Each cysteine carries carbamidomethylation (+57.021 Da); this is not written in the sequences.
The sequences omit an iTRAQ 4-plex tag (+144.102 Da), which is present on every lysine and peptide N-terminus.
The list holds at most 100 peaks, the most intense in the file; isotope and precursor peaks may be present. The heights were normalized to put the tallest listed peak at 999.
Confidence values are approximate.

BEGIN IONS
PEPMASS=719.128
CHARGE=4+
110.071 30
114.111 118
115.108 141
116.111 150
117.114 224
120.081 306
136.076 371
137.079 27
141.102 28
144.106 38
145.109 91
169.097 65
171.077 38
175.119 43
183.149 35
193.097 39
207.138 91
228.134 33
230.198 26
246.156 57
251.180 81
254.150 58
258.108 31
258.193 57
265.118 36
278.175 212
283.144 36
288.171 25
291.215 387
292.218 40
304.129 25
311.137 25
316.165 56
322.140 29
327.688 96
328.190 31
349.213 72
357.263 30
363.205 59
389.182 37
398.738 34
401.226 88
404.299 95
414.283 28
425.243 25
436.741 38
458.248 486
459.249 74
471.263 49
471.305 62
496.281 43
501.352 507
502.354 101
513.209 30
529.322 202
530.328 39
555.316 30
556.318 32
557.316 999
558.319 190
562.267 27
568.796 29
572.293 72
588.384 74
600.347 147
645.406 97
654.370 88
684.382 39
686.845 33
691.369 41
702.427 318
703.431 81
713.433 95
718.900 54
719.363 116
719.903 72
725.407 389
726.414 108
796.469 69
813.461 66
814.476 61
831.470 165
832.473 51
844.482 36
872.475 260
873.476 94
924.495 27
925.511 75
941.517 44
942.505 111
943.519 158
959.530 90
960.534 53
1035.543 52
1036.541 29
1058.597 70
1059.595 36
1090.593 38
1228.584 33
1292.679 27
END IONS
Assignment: AGGAGVPAFYTSTGYGTLVQEGGSPIK [99%]
Theoretical neutral mass: 2872.4851 Da; Intensity explained: 75%; Cleavages seen: 16 of 26; Observed mass: 2872.483 Da
Peak assignments:
291.22 → y1
404.30 → y2
501.35 → y3
251.18 → y3++
588.38 → y4
645.41 → y5
702.43 → y6
831.47 → y7
959.53 → y8
1058.60 → y9
401.23 → b4
458.25 → b5
557.32 → b6
654.37 → b7
725.41 → b8
872.48 → b9
1035.54 → b10
813.46 → y7-H2O
941.52 → y8-H2O
942.51 → y8-NH3
471.26 → y8-H2O++
529.32 → a6
844.48 → a9
141.10 → int(PA-CO)
169.10 → int(PA)
228.13 → int(VQ)
254.15 → int(GVP)
258.11 → int(QE)
265.12 → int(YT)
283.14 → int(FY-CO)
304.13 → int(TGY-H2O)
311.14 → int(FY)
316.17 → int(PAF)
322.14 → int(TGY)
120.08 → immonium F
136.08 → immonium Y
145.11 → tag ion
114.11 → reporter
115.11 → reporter
116.11 → reporter
117.11 → reporter
137.08 → immonium Y 13C
292.22 → y1 13C
459.25 → b5 13C
502.35 → y3 13C
530.33 → a6 13C
558.32 → b6 13C
703.43 → y6 13C
726.41 → b8 13C
832.47 → y7 13C
873.48 → b9 13C
960.53 → y8 13C
1036.54 → b10 13C
1059.60 → y9 13C

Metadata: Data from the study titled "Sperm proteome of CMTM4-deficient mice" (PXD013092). Biological source: Mus musculus. Experimental condition: material: sperm; itraq mix: Cmtm4 knockout and wild type. Proteolysis was carried out with trypsin. Measurements were performed with Q Exactive as the instrument.